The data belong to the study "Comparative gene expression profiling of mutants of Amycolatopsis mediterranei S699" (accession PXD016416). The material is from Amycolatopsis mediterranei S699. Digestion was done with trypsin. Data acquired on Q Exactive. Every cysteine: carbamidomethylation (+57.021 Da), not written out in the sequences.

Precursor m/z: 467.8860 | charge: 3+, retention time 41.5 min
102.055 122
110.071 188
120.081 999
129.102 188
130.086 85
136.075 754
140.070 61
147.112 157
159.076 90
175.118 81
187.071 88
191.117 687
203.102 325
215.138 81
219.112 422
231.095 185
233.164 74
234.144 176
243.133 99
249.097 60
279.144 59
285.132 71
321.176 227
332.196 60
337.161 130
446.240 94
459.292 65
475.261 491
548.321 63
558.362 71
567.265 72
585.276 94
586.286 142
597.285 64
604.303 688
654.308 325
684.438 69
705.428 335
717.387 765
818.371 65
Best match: AQHFTYGEFSSK (confidence 0.99)
Theoretical neutral mass: 1400.6361 Da; Explained intensity: 40%; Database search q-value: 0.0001; From protein: Phosphoserine aminotransferase (serC, A0A9R0P6B8); Residues: 97-108; Species: Amycolatopsis mediterranei
What each peak is:
imm F	120.08
imm Y	136.08
y6	654.31
y3	321.18
y1-H2O	129.10
imm H	110.07
y2	234.14
y1	147.11
b3	337.16
imm E	102.06
b5	585.28
y1-NH3	130.09
b5-H2O	567.27
y5	597.29